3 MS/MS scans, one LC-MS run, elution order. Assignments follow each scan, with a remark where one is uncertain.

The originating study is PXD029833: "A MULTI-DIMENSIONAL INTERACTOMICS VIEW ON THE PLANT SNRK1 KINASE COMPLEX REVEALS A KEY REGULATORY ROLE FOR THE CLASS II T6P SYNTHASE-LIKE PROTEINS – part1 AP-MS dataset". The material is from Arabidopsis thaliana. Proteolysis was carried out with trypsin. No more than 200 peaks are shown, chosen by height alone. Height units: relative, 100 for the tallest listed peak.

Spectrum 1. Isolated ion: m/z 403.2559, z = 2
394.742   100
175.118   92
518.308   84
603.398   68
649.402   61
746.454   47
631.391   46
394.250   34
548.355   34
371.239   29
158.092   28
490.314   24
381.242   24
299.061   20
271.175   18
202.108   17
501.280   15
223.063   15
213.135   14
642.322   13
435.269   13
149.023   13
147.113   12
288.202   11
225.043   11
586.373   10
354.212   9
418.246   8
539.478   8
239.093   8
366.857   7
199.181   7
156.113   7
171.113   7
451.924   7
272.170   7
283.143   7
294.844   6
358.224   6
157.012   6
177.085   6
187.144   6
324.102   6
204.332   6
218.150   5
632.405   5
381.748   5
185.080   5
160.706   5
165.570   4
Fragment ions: -
Candidate: unidentified

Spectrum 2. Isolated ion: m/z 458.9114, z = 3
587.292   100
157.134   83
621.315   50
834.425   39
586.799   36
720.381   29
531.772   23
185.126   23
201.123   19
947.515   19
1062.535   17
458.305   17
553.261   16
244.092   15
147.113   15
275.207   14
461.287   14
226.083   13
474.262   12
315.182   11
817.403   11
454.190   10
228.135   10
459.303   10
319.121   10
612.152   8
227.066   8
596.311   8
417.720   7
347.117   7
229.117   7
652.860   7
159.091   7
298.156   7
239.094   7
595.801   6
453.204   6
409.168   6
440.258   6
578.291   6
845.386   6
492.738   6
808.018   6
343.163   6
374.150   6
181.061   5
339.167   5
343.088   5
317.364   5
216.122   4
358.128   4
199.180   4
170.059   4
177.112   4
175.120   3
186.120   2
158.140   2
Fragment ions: y1 = 147.11 | a2 = 157.13 | Imm-W = 159.09 | b2 = 185.13 | int(DL-CO) = 201.12 | int(LN) = 228.14 | int(DL) = 229.12 | int(QD) = 244.09 | y2 = 275.21 | int(WK) = 315.18 | int(C[+57.0215]W-CO) = 319.12 | int(DLN) = 343.16 | int(C[+57.0215]W) = 347.12 | int(NVC[+57.0215]) = 374.15 | y6^2 = 417.72 | y3 = 461.29 | y7^2 = 474.26 | y8^2 = 531.77 | y9-H2O^2 = 586.80 | y9-NH3^2 = 587.29 | y9^2 = 595.80 | y4 = 621.32 | y5 = 720.38 | y6-NH3 = 817.40 | y6 = 834.43 | y7 = 947.52 | y8 = 1062.54
Candidate: ALQDLNVC[+57.0215]WKK (0.99)
Precursor error: -0.1 ppm | Residues the ladder does not order: A1-L2

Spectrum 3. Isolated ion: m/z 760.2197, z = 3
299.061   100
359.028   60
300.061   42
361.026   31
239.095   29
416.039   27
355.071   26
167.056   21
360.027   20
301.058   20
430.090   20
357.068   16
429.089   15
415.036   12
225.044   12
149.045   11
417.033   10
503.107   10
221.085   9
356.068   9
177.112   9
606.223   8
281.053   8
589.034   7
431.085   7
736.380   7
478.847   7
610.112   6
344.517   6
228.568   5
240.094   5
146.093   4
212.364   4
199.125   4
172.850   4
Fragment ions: -
Candidate: no peptide assigned